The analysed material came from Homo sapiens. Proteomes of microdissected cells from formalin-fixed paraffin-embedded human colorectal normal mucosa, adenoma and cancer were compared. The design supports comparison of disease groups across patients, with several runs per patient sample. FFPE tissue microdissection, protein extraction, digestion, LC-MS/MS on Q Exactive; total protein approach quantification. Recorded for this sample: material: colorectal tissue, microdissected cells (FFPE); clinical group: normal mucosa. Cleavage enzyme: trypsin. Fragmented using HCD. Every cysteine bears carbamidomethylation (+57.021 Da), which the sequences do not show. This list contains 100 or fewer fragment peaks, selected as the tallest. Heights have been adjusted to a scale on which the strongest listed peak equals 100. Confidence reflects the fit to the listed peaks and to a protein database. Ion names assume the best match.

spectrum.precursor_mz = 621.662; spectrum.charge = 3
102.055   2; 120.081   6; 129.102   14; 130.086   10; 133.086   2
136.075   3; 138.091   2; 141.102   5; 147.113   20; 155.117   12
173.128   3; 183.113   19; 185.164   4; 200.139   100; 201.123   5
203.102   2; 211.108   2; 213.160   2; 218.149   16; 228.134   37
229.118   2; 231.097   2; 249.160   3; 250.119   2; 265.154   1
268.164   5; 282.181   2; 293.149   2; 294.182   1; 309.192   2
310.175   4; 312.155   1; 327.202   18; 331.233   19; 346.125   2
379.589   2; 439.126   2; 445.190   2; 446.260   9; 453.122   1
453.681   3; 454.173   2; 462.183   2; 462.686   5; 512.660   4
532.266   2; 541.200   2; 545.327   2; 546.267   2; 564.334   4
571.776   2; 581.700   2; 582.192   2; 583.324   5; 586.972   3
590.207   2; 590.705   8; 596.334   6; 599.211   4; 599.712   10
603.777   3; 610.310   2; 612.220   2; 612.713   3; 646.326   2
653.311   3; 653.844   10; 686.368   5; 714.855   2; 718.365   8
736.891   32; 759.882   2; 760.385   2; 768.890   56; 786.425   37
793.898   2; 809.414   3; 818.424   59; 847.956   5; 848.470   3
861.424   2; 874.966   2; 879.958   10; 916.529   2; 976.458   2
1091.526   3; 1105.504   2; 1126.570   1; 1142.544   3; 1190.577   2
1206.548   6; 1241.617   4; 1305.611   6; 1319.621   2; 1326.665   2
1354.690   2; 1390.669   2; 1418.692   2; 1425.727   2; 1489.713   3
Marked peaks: y1 +K at 147.11 | y2 +A at 218.15 | y3 +L at 331.23 | y4 +D at 446.26 | y5 +V at 545.33 | y10^2+ at 596.33 | y11^2+ +D at 653.84 | y12^2+ +E at 718.37 | y13^2+ +T at 768.89 | y14^2+ +V at 818.42 | y15^2+ +L at 874.97 | b2 +NL at 228.13 | b3 +V at 327.20 | y1-H2O at 129.10 | y1-NH3 at 130.09 | y2-NH3 at 201.12 | y10-CH4SO^2+ at 564.33 | y12-NH3 at 1418.69 | y12-CH4SO^2+ at 686.37 | y13-CH4SO^2+ at 736.89 | y13-H2O^2+ at 759.88 | y14-CH4SO^2+ at 786.43 | y14-H2O^2+ at 809.41 | b2-NH3 at 211.11 | b3-H2O at 309.19 | b3-NH3 at 310.18 | a2 at 200.14 | int LV-CO at 185.16 | int TE-CO at 203.10 | int LV at 213.16 | int DL at 229.12 | int TE at 231.10 | int TED at 346.13 | int VTED at 445.19 | Imm-E at 102.06 | y13-H2O^2+ isotope at 760.39
ID: NLVTEDVM(+15.99)RMLVDLAK
Est. probability: 55%
Lower-ranked matches: NLVTEDVMRM(+15.99)LVDLAK (prob. 45%)
The peaks do not settle the modification site.
Protein: Glucose-6-phosphate isomerase (GPI, P06744)
Position in protein: 58-73
Species: Homo sapiens
Precursor neutral mass: 1861.964 Da